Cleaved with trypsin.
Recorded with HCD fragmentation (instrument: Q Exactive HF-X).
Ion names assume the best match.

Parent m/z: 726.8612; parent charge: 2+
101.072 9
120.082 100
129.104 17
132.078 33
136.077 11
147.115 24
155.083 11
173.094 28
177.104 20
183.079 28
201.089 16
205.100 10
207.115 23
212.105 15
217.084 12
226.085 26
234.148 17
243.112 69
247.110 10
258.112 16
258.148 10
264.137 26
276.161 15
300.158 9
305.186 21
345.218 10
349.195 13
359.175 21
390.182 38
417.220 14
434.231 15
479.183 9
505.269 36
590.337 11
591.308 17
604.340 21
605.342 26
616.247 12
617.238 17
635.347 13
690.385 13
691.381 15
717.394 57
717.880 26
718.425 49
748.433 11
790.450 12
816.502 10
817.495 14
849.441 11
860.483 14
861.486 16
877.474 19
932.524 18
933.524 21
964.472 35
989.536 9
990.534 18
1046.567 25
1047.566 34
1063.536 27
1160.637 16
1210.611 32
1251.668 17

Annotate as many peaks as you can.
ion	m/z
y1	147.115
y3	349.195
y6	590.337
y8	849.441
y9	964.472
y10	1063.536
y11	1210.611
b2	243.112
b3	390.182
y1-H2O	129.104
b2-NH3	226.085
immonium Q	101.072
immonium F	120.082

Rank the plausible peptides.
NQFVDMQAAVMAK
How sure: very high
Likely interfering peptide: EAGFNDVLVAEASK, 2+, precursor 725.37. Ions: b2 201.089, y2 234.148, b3 258.112, y3 305.186, y4 434.231, y5 505.269, y6 604.340